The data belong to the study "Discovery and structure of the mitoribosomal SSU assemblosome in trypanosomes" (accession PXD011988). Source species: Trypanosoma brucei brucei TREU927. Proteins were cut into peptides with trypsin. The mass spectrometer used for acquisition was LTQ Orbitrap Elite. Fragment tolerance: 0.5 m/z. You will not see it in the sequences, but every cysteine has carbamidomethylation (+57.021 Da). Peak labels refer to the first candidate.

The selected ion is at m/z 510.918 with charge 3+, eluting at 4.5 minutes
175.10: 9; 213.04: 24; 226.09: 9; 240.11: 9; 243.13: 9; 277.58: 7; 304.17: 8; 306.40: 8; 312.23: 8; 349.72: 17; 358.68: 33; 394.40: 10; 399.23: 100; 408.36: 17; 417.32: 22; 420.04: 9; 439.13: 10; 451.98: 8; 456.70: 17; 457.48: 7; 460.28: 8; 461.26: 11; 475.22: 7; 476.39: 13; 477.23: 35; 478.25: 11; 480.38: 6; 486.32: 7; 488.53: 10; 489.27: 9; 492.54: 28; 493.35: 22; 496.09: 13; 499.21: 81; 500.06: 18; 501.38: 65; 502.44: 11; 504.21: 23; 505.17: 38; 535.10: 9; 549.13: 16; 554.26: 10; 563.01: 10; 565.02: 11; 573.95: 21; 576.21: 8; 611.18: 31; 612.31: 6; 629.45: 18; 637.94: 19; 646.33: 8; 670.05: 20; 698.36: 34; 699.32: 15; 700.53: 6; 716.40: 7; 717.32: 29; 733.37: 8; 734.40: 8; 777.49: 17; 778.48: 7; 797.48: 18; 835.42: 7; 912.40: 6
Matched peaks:
| m/z | ion |
|---|---|
| 175.10 | y1 |
| 304.17 | y2 |
| 554.26 | y4 |
| 277.58 | y4 2+ |
| 611.18 | y5 |
| 306.40 | y5 2+ |
| 698.36 | y6 |
| 349.72 | y6 2+ |
| 797.48 | y7 |
| 399.23 | y7 2+ |
| 912.40 | y8 |
| 456.70 | y8 2+ |
| 573.95 | y10 2+ |
| 637.94 | y11 2+ |
| 489.27 | b9 2+ |
| 240.11 | b2-NH3 |
| 504.21 | b4-H2O |
| 716.40 | b6-H2O |
| 358.68 | b6-H2O 2+ |
| 408.36 | b7-H2O 2+ |
| 480.38 | b9-H2O 2+ |
| 670.05 | b12-H2O 2+ |
| 417.32 | y3 or b7 2+ |
| 612.31 | y5 isotope |
| 699.32 | y6 isotope |
Sequences that fit:
1. QQQHPDVSGHIER, probability 0.99
Modifications: none
Chemical formula: C63H99N23O22
Bonds covered: 9 of 12
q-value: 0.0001
Residues the ladder does not order: H4-P5, H10-I11